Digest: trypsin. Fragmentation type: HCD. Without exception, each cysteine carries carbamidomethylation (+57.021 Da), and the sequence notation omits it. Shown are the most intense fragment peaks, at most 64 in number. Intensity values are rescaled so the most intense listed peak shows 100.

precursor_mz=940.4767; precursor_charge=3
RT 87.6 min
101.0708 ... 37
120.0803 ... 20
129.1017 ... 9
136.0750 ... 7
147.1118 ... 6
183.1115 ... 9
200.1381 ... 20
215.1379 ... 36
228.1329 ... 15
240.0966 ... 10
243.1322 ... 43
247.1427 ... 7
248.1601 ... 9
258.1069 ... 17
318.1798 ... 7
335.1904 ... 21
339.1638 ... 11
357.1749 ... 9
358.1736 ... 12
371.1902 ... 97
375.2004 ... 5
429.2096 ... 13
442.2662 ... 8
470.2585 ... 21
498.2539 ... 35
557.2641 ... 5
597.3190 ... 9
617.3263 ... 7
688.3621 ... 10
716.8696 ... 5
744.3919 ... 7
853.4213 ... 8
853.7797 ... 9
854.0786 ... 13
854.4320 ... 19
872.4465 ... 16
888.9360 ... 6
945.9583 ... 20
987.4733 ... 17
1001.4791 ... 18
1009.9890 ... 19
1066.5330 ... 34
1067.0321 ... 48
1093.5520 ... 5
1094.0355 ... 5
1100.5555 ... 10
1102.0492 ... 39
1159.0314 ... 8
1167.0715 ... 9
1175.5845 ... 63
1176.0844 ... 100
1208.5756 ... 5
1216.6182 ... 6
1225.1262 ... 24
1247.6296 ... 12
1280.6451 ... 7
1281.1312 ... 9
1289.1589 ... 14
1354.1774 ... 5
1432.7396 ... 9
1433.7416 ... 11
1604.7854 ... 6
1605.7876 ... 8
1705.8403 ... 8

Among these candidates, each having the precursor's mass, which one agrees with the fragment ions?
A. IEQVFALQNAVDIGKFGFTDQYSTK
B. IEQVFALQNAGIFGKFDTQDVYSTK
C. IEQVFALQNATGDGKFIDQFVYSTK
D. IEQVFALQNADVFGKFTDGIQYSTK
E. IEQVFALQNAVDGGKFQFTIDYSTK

It is C, IEQVFALQNATGDGKFIDQFVYSTK. Per candidate, the matched b and y ions number 19 for A, 20 for B, 27 for C, 19 for D and 19 for E.

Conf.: 0.99
Interpreted peaks:
| m/z | ion |
|---|---|
| 147.11 | y1 |
| 248.16 | y2 |
| 335.19 | y3 |
| 498.25 | y4 |
| 597.32 | y5 |
| 744.39 | y6 |
| 872.45 | y7 |
| 987.47 | y8 |
| 1100.56 | y9 |
| 1247.63 | y10 |
| 1432.74 | y12 |
| 716.87 | y12++ |
| 1604.79 | y14 |
| 1705.84 | y15 |
| 853.42 | y15++ |
| 888.94 | y16++ |
| 945.96 | y17++ |
| 1009.99 | y18++ |
| 1066.53 | y19++ |
| 1102.05 | y20++ |
| 1175.58 | y21++ |
| 1225.13 | y22++ |
| 243.13 | b2 |
| 371.19 | b3 |
| 470.26 | b4 |
| 617.33 | b5 |
| 688.36 | b6 |
| 129.10 | y1-H2O |
| 854.43 | y7-H2O |
| 1001.48 | y18-NH3++ |
| 1167.07 | y21-NH3++ |
| 215.14 | a2 |
| 442.27 | a4 |
| 200.14 | internal-QV-CO |
| 228.13 | internal-QV |
| 240.10 | internal-EQ-H2O |
| 247.14 | internal-VF |
| 258.11 | internal-EQ |
| 318.18 | internal-VFA |
| 339.16 | internal-EQV-H2O |
| 357.17 | internal-EQV |
| 375.20 | internal-QVF |
| 101.07 | immonium Q |
| 120.08 | immonium F |
| 136.08 | immonium Y |
| 1067.03 | y19++ isotope |
| 1176.08 | y21++ isotope |
| 1433.74 | y12 isotope |
| 1605.79 | y14 isotope |